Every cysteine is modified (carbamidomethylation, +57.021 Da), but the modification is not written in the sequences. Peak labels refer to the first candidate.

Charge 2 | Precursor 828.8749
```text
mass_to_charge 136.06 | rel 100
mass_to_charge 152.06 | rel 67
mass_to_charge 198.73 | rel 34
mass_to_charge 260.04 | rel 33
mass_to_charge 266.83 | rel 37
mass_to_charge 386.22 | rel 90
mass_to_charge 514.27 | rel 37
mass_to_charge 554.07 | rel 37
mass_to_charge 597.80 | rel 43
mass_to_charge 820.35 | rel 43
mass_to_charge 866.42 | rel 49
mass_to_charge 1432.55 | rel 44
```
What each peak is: 386.22 is y3, 866.42 is y7, 820.35 is parent-NH3++, 514.27 is y4
Peptide call: TTEMNDVTNHQPNR, 60%; else none of these, 40%

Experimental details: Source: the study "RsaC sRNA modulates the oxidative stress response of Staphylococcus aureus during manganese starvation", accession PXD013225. The sample under study is from Staphylococcus aureus. Experimental condition: material: cytoplasmic proteins; method: label-free nanoLC-MS/MS. The protease here was trypsin.